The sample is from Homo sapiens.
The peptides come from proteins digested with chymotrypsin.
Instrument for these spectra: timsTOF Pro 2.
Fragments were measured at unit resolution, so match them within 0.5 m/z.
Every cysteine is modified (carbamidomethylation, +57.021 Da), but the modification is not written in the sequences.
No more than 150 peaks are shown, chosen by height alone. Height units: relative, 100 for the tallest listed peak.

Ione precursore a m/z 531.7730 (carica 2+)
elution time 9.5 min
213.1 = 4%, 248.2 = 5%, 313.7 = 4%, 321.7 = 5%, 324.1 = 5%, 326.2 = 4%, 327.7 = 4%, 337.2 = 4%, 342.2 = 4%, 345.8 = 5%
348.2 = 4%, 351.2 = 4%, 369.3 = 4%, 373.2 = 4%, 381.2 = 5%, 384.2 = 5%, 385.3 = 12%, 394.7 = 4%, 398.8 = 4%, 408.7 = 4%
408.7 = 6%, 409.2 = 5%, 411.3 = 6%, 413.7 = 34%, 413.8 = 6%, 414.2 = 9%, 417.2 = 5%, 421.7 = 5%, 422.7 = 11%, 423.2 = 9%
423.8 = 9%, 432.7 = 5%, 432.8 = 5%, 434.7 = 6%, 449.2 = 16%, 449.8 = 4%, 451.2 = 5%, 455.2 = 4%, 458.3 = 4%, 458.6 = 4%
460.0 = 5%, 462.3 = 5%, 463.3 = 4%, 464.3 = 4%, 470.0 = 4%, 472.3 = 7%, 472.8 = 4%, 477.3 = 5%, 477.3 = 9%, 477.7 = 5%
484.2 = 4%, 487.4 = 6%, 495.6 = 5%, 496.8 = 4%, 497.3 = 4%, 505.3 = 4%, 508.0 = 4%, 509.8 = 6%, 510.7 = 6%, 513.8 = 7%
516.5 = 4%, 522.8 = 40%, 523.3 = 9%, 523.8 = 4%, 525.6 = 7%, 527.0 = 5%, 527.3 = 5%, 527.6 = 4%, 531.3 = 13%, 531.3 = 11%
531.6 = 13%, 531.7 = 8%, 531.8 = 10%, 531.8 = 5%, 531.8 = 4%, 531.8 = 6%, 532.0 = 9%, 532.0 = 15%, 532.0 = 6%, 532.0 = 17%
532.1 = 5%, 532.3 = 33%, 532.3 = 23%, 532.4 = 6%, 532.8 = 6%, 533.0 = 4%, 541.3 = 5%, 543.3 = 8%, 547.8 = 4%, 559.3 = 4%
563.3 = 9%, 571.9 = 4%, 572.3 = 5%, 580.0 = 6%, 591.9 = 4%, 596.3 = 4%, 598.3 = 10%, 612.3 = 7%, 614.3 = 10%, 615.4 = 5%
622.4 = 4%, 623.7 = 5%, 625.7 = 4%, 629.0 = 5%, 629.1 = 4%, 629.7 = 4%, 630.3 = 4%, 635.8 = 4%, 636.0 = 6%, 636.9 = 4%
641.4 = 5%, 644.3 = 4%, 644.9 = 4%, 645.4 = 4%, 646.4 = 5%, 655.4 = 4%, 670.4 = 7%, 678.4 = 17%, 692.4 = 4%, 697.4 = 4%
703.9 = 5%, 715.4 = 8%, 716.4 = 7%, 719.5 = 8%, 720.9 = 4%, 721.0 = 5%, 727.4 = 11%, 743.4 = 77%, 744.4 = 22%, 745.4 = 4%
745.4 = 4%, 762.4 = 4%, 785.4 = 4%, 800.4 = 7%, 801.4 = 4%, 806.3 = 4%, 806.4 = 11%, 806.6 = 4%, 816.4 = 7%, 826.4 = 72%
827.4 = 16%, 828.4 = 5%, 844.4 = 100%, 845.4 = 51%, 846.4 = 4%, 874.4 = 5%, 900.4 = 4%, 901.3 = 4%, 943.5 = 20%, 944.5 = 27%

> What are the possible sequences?
VERSAAETVT
Chance of being right: 0.99
Other candidates: nothing close

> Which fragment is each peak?
m/z 385.3: b3
m/z 422.7: b8(2+)
m/z 449.2: y4
m/z 455.2: b4-NH3
m/z 472.3: b4
m/z 522.8: p-H2O(2+)
m/z 543.3: b5
m/z 596.3: b6-H2O
m/z 614.3: b6
m/z 615.4: b6 isotope
m/z 678.4: y7
m/z 743.4: b7
m/z 744.4: b7 isotope
m/z 826.4: b8-H2O
m/z 844.4: b8
m/z 845.4: b8 isotope
m/z 943.5: b9

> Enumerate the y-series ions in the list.
y4 and y7.